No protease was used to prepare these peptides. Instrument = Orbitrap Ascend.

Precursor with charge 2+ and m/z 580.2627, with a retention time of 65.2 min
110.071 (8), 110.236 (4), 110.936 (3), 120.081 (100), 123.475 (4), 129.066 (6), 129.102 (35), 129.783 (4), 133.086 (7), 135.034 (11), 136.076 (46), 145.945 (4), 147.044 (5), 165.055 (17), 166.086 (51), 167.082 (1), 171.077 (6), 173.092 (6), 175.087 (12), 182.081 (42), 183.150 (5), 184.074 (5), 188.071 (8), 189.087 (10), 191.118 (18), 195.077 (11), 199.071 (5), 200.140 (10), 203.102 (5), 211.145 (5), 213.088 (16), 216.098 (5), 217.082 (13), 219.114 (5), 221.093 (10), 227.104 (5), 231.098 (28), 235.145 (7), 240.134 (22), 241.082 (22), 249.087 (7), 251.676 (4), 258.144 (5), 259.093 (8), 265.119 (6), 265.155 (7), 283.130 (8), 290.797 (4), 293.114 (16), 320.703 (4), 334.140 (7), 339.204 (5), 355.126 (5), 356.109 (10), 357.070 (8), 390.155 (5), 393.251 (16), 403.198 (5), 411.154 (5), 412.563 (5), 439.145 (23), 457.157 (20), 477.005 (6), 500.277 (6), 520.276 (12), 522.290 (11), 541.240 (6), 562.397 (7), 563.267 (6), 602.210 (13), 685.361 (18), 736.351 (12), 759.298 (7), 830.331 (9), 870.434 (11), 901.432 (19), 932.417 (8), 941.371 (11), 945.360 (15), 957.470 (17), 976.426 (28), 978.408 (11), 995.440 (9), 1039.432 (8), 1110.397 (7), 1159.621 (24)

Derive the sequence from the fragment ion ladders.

Precursor: m/z 580.2627; charge: 2+; neutral mass: 1158.511 Da.

y ladder (C-terminus first), start = water + proton (19.018):
y1 166.086: +147.068 = F
y2 265.155: +99.069 = V
y3 393.251: +128.096 = K
y4 522.290: +129.039 = E
y5 685.361: +163.071 = Y
y7 901.432: +216.071 = a gap that could be D + T, or E + S
Remainder from the last y ion to MH+: 258.09 = a mass that would fit E + E

These steps get as far as [gap 258.09][gap 216.071]YEKVF, leaving the gaps open.

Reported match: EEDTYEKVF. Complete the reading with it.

- EE: calculated 258.085, observed 258.09
- DT: calculated 216.075, observed 216.071
Total: 1158.508 Da calculated, 1158.511 Da from the precursor.

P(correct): 0.99
Explained peaks:
y1 166.086
y2 265.155
y3 393.251
y4 522.290
y5 685.361
y7 901.432
b2 259.093
b2-H2O 241.082
b3-H2O 356.109
b4-H2O 457.157
b8-H2O 976.426
a2 231.098
YEKV internal 520.276
imm. F 120.081
imm. Y 136.076